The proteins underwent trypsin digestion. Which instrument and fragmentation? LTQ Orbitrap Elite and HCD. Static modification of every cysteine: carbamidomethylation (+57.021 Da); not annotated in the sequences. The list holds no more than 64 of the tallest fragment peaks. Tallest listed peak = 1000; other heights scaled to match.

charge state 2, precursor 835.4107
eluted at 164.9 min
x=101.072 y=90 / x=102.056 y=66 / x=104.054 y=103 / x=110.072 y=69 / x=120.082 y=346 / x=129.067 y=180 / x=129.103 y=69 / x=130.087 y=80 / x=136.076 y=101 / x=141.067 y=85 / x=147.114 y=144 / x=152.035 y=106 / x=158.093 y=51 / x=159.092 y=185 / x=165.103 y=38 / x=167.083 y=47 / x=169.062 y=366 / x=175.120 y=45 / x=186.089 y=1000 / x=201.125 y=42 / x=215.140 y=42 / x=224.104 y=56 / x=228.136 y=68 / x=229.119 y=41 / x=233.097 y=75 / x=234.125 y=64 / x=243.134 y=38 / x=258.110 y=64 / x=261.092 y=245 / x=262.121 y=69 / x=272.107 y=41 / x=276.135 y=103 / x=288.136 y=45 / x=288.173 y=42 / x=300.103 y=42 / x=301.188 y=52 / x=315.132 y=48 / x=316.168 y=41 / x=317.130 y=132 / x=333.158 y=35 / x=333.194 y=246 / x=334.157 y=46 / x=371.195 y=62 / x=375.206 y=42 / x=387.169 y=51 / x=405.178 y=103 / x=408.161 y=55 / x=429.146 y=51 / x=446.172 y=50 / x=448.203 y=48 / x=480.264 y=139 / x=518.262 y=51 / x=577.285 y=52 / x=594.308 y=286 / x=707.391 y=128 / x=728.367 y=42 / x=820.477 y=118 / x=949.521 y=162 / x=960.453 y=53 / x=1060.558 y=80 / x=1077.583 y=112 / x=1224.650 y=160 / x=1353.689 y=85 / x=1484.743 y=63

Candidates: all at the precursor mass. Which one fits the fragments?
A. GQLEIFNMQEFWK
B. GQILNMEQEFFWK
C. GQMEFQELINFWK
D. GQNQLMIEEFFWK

C, that is, GQMEFQELINFWK.

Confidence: 0.99
Ions assigned:
* 101.072 = immonium Q
* 102.056 = immonium E
* 104.054 = immonium M
* 120.082 = immonium F
* 129.103 = y1-18
* 130.087 = y1-17
* 147.114 = y1
* 158.093 = a2
* 159.092 = immonium W
* 169.062 = b2-17
* 186.089 = b2
* 215.140 = int. EL-28
* 228.136 = int. IN
* 233.097 = int. ME-28
* 234.125 = int. NF-28
* 243.134 = int. EL
* 258.110 = int. QE
* 261.092 = int. ME
* 262.121 = int. NF
* 276.135 = int. FQ
* 300.103 = b3-17
* 316.168 = y2-17
* 317.130 = b3
* 333.194 = y2
* 334.157 = int. FW
* 371.195 = int. QEL
* 375.206 = int. INF
* 387.169 = int. EFQ-18
* 405.178 = int. EFQ
* 408.161 = int. MEF
* 429.146 = b4-17
* 446.172 = b4
* 448.203 = int. NFW
* 480.264 = y3
* 518.262 = int. FQEL
* 577.285 = y4-17
* 594.308 = y4
* 707.391 = y5
* 820.477 = y6
* 949.521 = y7
* 1060.558 = y8-17
* 1077.583 = y8
* 1224.650 = y9
* 1353.689 = y10
* 1484.743 = y11